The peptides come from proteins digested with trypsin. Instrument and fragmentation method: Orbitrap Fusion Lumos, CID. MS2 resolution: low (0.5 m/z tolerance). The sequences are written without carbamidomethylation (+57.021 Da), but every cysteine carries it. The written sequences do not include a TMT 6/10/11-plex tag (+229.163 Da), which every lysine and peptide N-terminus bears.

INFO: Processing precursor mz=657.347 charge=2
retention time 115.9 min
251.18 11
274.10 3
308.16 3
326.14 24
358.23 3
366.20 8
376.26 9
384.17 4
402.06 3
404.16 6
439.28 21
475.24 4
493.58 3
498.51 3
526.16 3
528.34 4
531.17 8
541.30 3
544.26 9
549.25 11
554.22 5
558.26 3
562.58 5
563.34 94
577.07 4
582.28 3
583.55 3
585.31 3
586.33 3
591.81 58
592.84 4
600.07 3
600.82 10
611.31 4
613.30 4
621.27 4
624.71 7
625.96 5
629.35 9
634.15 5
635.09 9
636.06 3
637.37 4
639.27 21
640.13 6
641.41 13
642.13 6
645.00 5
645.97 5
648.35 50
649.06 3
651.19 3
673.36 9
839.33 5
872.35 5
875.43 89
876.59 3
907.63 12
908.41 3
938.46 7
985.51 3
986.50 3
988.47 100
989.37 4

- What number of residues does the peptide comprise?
  It has 10 residues.

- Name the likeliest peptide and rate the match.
  QSVESDIHGL - confident, 99%

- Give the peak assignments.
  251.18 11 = n/a
274.10 3 = n/a
308.16 3 = y3-H2O+
326.14 24 = y3+
358.23 3 = b1+
366.20 8 = n/a
376.26 9 = n/a
384.17 4 = n/a
402.06 3 = n/a
404.16 6 = n/a
439.28 21 = y4+
475.24 4 = n/a
493.58 3 = n/a
498.51 3 = n/a
526.16 3 = n/a
528.34 4 = n/a
531.17 8 = n/a
541.30 3 = n/a
544.26 9 = b3+
549.25 11 = n/a
554.22 5 = y5+
558.26 3 = n/a
562.58 5 = n/a
563.34 94 = b8++
577.07 4 = n/a
582.28 3 = n/a
583.55 3 = n/a
585.31 3 = n/a
586.33 3 = n/a
591.81 58 = b9++
592.84 4 = n/a
600.07 3 = n/a
600.82 10 = n/a
611.31 4 = n/a
613.30 4 = n/a
621.27 4 = n/a
624.71 7 = n/a
625.96 5 = n/a
629.35 9 = n/a
634.15 5 = n/a
635.09 9 = n/a
636.06 3 = n/a
637.37 4 = n/a
639.27 21 = n/a
640.13 6 = n/a
641.41 13 = y6+
642.13 6 = n/a
645.00 5 = n/a
645.97 5 = n/a
648.35 50 = precursor-H2O++
649.06 3 = n/a
651.19 3 = n/a
673.36 9 = b4+
839.33 5 = n/a
872.35 5 = n/a
875.43 89 = b6+
876.59 3 = b6+ isotope
907.63 12 = n/a
908.41 3 = n/a
938.46 7 = y9-H2O+
985.51 3 = n/a
986.50 3 = n/a
988.47 100 = b7+
989.37 4 = b7+ isotope

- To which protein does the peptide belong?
  Keratin, type I cytoskeletal 18 (Krt18, Q5BJY9), residues 169 to 178.